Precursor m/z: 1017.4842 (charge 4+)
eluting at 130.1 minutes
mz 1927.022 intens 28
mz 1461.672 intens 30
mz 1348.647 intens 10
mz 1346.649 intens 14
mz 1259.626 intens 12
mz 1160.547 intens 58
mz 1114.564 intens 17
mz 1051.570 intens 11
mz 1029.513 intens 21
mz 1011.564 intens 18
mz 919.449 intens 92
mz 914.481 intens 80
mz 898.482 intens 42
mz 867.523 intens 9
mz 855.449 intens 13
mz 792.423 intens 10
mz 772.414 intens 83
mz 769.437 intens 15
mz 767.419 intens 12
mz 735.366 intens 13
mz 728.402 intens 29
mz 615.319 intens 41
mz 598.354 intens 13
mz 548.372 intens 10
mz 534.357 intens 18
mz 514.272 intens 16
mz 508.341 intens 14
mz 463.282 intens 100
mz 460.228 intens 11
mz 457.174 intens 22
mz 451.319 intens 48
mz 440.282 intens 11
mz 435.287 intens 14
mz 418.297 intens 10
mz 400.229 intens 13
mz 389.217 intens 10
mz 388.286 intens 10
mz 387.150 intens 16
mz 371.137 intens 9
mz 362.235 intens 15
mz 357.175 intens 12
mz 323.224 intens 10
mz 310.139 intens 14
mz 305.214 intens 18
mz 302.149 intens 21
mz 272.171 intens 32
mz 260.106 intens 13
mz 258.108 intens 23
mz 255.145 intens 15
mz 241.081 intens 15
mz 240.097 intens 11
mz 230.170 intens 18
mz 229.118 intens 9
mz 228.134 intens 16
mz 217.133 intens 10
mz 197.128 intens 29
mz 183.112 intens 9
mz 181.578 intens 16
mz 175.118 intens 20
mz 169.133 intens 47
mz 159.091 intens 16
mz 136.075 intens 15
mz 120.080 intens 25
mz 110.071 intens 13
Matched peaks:
  175.118 y1 +R
  272.171 y2 +P
  400.229 y3 +Q
  514.272 y4 +N
  615.319 y5 +T
  728.402 y6 +L
  914.481 y7 +W
  1029.513 y8 +D
  1160.547 y9 +M
  1259.626 y10 +V
  1346.649 y11 +S
  1461.672 y12 +D
  362.235 b1 +(+304.21)-G
  463.282 b2 +T
  772.414 b5 +PPD
  919.449 b6 +M(+15.99)
  255.145 y2-NH3
  855.449 b6-CH4SO
  1051.570 b8-CH4SO
  435.287 a2
  169.133 int PV-CO
  197.128 int PV
  228.134 int QV
  229.118 int ID
  240.097 int EQ-H2O
  258.108 int EQ
  260.106 int QM
  310.139 int PPD
  357.175 int VQE
  387.150 int QEE
  457.174 int PPDM(+15.99)
  120.080 immonium F
  159.091 immonium W
  305.214 cleaved tag
ID: (+304.21)-GTPPDM(+15.99)PVFTEQMQVQEEQIDSVMDWLTNQPR (99%)
Modified residues: a TMTpro tag on the N-terminus and oxidation on M6
Elemental formula: C169[13C]7H273N43[15N]2O59S3
Theoretical neutral mass: 4065.9083 Da
Cleavages seen: 16 of 31
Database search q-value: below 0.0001
Source protein: BOS complex subunit NCLN (Ncln, Q8VCM8)
Precursor neutral mass: 4065.908 Da
Stretches of unproven order: P3-D5, P7-I20

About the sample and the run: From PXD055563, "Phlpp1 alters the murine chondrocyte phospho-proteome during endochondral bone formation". Sample: Mus musculus. The study asks whether the phosphatases Phlpp1 and Phlpp2 regulate endochondral ossification and how their loss changes chondrocyte signaling. Chondrocytes from wild type, Phlpp1-/-, Phlpp2-/- and Phlpp1/2 double knockout mice were profiled by TMTpro-multiplexed total and phospho-proteomics, alongside transcriptomics. Conditions of this sample: material: chondrocytes; extract: total protein (unenriched); fraction: 09. The proteins had been digested by trypsin. Instrument of acquisition: Orbitrap Fusion Lumos.